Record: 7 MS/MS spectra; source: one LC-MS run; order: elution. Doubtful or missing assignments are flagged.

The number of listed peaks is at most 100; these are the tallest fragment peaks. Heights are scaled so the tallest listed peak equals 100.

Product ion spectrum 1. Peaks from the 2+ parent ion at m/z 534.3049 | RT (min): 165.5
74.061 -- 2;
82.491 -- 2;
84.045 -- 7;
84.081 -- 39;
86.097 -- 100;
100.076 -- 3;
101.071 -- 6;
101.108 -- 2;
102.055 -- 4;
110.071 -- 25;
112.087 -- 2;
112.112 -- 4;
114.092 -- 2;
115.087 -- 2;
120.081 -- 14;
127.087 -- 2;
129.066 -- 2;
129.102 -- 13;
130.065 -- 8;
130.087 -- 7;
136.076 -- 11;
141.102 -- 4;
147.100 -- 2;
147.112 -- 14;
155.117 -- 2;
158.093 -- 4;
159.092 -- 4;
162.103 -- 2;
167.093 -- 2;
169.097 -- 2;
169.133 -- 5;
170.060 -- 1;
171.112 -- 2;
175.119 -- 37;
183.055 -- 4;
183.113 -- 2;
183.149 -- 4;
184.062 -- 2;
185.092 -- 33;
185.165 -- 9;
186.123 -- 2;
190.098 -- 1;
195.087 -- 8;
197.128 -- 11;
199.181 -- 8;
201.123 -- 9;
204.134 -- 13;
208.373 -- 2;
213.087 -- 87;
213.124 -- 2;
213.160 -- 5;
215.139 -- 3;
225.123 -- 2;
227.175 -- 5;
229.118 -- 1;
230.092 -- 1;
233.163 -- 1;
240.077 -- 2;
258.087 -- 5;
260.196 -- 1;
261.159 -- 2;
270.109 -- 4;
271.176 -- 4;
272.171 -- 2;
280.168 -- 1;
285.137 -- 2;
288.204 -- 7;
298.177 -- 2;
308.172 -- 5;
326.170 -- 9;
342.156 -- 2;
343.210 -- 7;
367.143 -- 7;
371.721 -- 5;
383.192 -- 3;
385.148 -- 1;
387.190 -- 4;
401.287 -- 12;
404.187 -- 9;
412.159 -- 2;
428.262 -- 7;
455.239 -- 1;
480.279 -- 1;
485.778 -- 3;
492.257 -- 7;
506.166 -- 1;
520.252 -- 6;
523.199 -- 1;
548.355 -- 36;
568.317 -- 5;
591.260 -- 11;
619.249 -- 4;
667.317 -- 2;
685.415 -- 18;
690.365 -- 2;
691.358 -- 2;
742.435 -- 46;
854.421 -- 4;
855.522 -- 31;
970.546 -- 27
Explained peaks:
86.097: imm L/I
110.071: imm H
112.087: imm R-NH3
120.081: imm F
158.093: y1-NH3
167.093: internal-GH-CO
171.112: internal-LG
175.119: y1
185.092: a2
195.087: internal-GH
199.181: internal-LL-CO
201.123: internal-DL-CO
213.087: b2
227.175: internal-LL
229.118: internal-DL
233.163: internal-FL-CO
261.159: internal-FL
271.176: y2-NH3
285.137: internal-HF
288.204: y2
298.177: a3
308.172: internal-LGH
326.170: b3
342.156: internal-GHF
343.210: y5²⁺
371.721: y6²⁺
383.192: b4
401.287: y3
428.262: y7²⁺
455.239: internal-LGHF
485.778: y8²⁺
492.257: a5
520.252: b5
548.355: y4
667.317: b6
685.415: y5
742.435: y6
855.522: y7
970.546: y8
Best hit: PDLGHFLLR
Estimated probability: 0.99
Not ruled out: -
Cleavages seen: 8 of 8 | Taxon: Taeniopygia guttata

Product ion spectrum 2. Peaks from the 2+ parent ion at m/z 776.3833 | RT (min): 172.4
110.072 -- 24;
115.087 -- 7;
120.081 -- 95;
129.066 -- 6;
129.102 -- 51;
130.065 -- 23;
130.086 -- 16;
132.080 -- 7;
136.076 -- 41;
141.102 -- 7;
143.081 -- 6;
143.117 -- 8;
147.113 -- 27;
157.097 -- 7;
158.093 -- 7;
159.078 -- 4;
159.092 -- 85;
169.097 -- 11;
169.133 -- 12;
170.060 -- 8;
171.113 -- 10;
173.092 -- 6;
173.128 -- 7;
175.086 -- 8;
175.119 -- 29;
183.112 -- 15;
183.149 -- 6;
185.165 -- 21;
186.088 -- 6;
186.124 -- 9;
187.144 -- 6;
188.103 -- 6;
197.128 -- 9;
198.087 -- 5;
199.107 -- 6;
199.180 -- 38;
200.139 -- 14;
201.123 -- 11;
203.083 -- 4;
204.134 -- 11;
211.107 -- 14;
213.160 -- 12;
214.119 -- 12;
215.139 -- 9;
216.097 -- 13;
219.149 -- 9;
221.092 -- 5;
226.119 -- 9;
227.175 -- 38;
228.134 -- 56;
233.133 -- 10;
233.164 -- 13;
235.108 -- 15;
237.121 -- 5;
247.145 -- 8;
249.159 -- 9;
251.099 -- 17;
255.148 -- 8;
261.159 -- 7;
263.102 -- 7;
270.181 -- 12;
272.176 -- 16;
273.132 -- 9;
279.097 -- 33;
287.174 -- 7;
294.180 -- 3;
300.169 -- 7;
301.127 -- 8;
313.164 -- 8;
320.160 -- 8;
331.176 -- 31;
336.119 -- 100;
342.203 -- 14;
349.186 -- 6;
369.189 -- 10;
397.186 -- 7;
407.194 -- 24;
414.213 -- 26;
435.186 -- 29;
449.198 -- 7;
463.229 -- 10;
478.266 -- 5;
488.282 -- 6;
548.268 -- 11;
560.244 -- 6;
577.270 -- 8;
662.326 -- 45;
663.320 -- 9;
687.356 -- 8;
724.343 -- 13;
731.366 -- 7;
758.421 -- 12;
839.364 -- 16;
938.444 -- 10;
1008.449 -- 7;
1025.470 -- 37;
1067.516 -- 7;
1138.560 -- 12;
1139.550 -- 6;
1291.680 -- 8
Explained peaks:
120.081: imm F
129.102: y1-H2O
130.086: y1-NH3
147.113: y1
159.092: imm W
200.139: a2
211.107: b2-NH3
228.134: b2
331.176: y2-H2O
349.186: y2
397.186: b3-NH3
414.213: b3
463.229: y3
560.244: y4-NH3
577.270: y4
724.343: y5
839.364: y6
938.444: y7
1008.449: y8-NH3
1025.470: y8
1138.560: y9
Best hit: LNWLSVDFNNW(+15.99)K
Estimated probability: 0.90
Not ruled out: -
Cleavages seen: 10 of 11 | Taxon: Taeniopygia guttata

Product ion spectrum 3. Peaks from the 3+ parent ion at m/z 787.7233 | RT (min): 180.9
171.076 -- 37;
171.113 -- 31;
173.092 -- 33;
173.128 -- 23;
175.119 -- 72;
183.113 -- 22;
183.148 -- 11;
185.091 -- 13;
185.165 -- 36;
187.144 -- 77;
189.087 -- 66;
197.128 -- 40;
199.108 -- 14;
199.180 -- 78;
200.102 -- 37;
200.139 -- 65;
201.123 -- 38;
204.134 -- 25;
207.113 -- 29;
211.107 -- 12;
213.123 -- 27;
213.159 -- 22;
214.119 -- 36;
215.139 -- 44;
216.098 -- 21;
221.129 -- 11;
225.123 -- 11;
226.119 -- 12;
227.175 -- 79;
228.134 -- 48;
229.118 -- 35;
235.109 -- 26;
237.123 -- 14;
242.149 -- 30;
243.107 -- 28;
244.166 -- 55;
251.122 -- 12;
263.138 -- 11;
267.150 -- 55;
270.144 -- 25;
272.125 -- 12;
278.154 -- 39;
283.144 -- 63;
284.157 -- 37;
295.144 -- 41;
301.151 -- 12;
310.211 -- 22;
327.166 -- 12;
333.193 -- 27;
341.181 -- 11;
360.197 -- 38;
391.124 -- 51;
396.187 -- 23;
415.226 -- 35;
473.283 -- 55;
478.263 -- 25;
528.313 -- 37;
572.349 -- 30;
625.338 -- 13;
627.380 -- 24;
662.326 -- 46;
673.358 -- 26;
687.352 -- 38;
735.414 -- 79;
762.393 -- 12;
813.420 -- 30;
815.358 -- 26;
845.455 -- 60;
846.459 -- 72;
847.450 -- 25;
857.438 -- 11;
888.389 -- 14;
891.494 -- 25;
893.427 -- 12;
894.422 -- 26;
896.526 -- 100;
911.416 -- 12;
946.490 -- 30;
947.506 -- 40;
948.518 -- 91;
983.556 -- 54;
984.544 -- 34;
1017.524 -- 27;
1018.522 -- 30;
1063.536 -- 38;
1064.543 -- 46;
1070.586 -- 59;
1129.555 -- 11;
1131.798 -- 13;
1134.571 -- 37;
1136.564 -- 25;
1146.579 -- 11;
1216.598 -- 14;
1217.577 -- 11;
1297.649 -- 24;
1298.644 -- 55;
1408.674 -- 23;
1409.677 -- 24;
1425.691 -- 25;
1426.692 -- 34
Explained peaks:
171.076: b2-H2O
189.087: b2
278.154: y2
284.157: b3-H2O
625.338: y5
762.393: y6
893.427: y7
894.422: y7 M+1
1063.536: y9
1064.543: y9 M+1
1134.571: y10
1297.649: y11
1298.644: y11 M+1
1408.674: y12-NH3
1409.677: y12-NH3 M+1
1425.691: y12
1426.692: y12 M+1
Best hit: STIDNSTTIQYAGLMHSFIMK selected as M+3
Estimated probability: 0.85
Not ruled out: -
Cleavages seen: 9 of 20 | Taxon: Taeniopygia guttata

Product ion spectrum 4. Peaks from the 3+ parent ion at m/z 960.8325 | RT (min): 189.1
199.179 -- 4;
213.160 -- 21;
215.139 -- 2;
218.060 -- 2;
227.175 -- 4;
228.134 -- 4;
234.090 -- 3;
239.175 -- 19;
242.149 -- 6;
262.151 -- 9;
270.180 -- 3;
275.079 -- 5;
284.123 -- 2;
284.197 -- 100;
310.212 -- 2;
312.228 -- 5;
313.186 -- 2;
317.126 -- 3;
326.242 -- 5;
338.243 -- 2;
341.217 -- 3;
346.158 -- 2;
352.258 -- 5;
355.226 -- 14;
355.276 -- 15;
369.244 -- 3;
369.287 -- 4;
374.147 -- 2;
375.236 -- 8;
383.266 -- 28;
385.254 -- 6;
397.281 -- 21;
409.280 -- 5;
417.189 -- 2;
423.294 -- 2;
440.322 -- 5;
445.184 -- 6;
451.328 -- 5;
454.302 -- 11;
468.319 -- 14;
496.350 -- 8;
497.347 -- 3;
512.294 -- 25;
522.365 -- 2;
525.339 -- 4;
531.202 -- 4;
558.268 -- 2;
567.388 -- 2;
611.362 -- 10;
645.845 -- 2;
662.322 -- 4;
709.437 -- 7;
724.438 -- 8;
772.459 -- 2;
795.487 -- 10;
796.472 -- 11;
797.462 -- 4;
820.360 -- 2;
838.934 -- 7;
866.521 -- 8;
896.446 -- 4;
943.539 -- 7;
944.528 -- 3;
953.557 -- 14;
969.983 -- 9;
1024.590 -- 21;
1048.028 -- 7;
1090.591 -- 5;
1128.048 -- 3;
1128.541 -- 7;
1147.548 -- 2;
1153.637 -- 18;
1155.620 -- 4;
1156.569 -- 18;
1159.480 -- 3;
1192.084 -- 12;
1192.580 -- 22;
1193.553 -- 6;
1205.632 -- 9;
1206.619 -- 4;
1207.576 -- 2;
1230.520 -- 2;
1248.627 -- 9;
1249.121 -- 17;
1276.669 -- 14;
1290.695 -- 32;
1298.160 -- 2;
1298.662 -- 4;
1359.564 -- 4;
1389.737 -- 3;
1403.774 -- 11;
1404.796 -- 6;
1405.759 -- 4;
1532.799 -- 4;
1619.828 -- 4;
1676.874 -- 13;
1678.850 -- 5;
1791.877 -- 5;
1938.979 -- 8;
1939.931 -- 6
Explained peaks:
213.160: internal-LV
218.060: internal-GC(+57.02)
242.149: internal-LAG
262.151: y2
275.079: internal-GC(+57.02)G
284.197: b3
317.126: internal-C(+57.02)GV
326.242: internal-LVL
341.217: internal-VLAG
374.147: internal-GC(+57.02)GV
375.236: y3
383.266: b4
397.281: internal-ALVL
496.350: b5
512.294: y4
567.388: b6
611.362: y5
645.845: y12²⁺
724.438: y6
795.487: y7
838.934: y16²⁺
866.521: y8
896.446: y17²⁺
953.557: y9
969.983: y18²⁺
1024.590: y10
1048.028: y20²⁺
1128.048: y21²⁺
1128.541: y21²⁺ M+1
1147.548: y22-H2O²⁺
1153.637: y11
1156.569: y22²⁺
1192.084: y23²⁺
1192.580: y23²⁺ M+1
1248.627: y24²⁺
1249.121: y24²⁺ M+1
1290.695: y12
1298.160: y25²⁺
1298.662: y25²⁺ M+1
1403.774: y13
1532.799: y14
1619.828: y15
1676.874: y16
1791.877: y17
1938.979: y18
Best hit: VALVLAGC(+57.02)GVFDGSEIHEASAALVHLSR selected as M+2
Estimated probability: 0.98
Not ruled out: -
Cleavages seen: 23 of 27 | Taxon: Taeniopygia guttata

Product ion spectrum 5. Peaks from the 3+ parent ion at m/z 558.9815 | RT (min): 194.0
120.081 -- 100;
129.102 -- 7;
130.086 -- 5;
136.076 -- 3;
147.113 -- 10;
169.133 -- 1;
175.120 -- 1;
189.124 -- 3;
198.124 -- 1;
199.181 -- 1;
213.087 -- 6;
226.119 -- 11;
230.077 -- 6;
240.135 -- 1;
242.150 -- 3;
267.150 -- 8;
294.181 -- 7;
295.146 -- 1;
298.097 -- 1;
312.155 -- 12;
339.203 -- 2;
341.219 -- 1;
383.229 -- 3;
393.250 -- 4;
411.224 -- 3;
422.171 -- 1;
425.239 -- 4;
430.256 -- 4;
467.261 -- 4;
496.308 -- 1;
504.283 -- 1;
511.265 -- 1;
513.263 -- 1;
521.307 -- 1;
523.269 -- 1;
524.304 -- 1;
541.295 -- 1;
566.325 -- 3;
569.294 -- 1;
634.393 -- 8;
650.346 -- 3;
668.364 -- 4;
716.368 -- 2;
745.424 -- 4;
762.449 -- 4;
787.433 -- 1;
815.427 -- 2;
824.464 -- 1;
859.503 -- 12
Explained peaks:
120.081: imm F
129.102: y1-H2O
130.086: y1-NH3
147.113: y1
169.133: a2
198.124: internal-PQ-CO
213.087: internal-PD
226.119: internal-PQ
242.150: internal-QL
294.181: y2
312.155: b3
339.203: internal-PQL
341.219: internal-LQV
383.229: a4
393.250: y3
411.224: b4
425.239: internal-PDVL
430.256: y7²⁺
467.261: internal-PQLQ
504.283: y4-NH3
521.307: y4
524.304: b5
566.325: internal-PQLQV
569.294: internal-PDVLSG
634.393: y5
650.346: b7-H2O
668.364: b7
745.424: y6-NH3
762.449: y6
787.433: a8
815.427: b8
859.503: y7
Best hit: VPDVLSGFPQLQVFK selected as M+1
Estimated probability: 0.99
Not ruled out: -
Cleavages seen: 11 of 14 | Taxon: Taeniopygia guttata

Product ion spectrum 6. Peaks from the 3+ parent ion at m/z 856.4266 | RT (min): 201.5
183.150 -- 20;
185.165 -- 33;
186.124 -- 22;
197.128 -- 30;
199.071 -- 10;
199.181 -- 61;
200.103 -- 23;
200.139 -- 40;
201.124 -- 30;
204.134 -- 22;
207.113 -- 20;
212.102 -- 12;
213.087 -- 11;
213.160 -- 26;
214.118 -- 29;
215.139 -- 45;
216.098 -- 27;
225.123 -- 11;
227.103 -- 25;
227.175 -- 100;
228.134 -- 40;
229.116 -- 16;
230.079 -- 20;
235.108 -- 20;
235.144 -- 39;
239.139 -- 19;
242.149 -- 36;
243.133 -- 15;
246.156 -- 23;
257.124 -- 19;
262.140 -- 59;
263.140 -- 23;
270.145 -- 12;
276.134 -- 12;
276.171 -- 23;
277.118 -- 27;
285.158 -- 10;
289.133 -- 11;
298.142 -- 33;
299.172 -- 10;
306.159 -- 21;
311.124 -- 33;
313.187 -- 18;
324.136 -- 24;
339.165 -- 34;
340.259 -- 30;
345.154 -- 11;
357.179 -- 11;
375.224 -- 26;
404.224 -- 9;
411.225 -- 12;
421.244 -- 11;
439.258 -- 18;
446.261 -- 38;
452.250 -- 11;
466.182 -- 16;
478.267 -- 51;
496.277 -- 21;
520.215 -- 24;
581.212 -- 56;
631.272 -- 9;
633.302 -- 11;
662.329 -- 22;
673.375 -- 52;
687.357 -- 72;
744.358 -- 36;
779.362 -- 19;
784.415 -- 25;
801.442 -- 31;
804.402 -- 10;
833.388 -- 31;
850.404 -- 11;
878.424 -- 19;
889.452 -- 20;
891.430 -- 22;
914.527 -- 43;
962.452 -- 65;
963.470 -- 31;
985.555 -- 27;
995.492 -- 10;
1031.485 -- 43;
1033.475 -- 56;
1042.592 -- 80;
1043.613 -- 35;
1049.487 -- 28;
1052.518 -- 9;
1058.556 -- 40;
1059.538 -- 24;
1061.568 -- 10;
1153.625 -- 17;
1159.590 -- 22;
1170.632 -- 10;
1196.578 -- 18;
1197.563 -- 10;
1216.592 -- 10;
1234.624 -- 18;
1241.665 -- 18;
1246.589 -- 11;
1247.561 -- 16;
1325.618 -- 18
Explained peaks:
183.150: a2
242.149: internal-GAL
257.124: internal-AQG
262.140: y2
299.172: internal-NLA
313.187: internal-ALQ
375.224: y3
446.261: y4
631.272: internal-PEFQE
673.375: y6
744.358: b6
784.415: y7-NH3
801.442: y7
891.430: b7
914.527: y8
962.452: b8
985.555: y9
1031.485: b9-H2O
1042.592: y10
1049.487: b9
1153.625: y11-NH3
1170.632: y11
1196.578: b10
1241.665: y12
1325.618: b11
Best hit: LPEFQEFASFEAQGALQNLAIDK selected as M+1
Estimated probability: 0.90
Not ruled out: -
Cleavages seen: 15 of 22

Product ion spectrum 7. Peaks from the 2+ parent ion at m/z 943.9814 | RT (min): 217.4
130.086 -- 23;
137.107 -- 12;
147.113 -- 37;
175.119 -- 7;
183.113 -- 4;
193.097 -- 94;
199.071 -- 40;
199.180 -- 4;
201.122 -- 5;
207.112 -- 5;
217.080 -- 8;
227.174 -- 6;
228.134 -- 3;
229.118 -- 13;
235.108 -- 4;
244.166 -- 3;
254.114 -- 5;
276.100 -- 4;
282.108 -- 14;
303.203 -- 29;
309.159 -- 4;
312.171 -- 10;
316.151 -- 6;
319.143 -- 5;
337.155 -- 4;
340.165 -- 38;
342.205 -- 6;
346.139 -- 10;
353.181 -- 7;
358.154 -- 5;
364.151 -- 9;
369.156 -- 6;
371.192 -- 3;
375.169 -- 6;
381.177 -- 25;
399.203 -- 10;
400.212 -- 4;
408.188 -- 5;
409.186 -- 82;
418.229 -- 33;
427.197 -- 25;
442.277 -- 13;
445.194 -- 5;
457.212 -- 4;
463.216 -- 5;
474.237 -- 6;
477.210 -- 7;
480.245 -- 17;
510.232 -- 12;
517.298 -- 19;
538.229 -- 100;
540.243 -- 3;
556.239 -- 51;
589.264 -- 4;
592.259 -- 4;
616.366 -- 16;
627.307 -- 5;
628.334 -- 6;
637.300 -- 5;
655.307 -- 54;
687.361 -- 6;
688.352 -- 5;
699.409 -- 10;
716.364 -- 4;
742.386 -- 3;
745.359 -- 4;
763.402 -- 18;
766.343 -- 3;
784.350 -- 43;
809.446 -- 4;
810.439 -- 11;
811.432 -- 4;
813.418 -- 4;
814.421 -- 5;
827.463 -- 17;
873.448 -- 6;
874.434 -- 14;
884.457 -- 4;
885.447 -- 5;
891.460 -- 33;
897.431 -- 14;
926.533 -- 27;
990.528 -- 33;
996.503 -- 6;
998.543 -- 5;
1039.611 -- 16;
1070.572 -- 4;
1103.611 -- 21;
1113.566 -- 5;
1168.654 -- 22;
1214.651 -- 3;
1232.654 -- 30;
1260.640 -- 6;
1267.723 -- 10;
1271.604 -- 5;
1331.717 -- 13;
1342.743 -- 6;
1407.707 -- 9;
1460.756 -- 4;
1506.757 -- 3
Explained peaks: no ion series assigned
Best hit: none found

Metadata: Source species: Taeniopygia guttata. The study characterises the germline-restricted chromosome (GRC) of the zebra finch and tests whether GRC-linked gene paralogs are translated. Testes from seven males and ovaries from two females were analysed by gel-fractionated shotgun proteomics, searching for peptides specific to GRC-linked versus autosomal paralogs. The peptides come from proteins digested with trypsin. Spectra were recorded on Q Exactive using HCD fragmentation.